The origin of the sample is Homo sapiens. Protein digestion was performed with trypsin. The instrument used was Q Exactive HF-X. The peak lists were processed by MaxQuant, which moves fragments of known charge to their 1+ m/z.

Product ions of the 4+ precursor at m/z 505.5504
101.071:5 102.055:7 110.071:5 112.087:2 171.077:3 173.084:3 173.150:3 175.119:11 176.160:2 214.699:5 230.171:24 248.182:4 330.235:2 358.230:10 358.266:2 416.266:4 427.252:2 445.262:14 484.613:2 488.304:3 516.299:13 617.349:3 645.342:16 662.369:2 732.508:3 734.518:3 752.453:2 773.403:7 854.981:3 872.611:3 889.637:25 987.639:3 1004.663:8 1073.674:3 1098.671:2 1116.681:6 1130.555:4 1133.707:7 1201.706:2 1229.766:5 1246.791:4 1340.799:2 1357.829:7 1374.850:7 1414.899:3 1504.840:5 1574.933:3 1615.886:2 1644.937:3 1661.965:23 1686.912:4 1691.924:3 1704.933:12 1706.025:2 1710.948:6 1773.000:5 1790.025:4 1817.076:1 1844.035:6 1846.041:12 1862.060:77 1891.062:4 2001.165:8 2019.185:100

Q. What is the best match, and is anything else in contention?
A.
1) [TMT6plex]-QSAEQLEDK[TMT6plex]K[TMT6plex]R (high)

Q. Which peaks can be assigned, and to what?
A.
- y1, 175.119
- y3, 889.637
- y4, 1004.663
- y5, 1133.707
- y6, 1246.791
- y6+++, 416.266
- y7, 1374.850
- y8++, 752.453
- y9, 1574.933
- y10, 1661.965
- b1, 358.230
- b2, 445.262
- b3, 516.299
- b4, 645.342
- b5, 773.403
- b8, 1130.555
- y3-NH3, 872.611
- y4-NH3, 987.639
- y5-NH3, 1116.681
- y6-NH3, 1229.766
- y7-NH3, 1357.829
- y10-NH3, 1644.937
- b2-H2O, 427.252
- a1, 330.235
- a3, 488.304
- a4, 617.349
- prec, 2019.185
- Q immonium, 101.071
- E immonium, 102.055
- R-NH3 immonium, 112.087
- intact tag, 230.171

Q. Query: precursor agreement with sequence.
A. By calculation the m/z is 505.5505, which means an error of -0.2 ppm.

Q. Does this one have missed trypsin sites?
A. 2 missed: after K9 and K10.

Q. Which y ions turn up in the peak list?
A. y1, y3, y4, y5, y6, y7, y8, y9 and y10.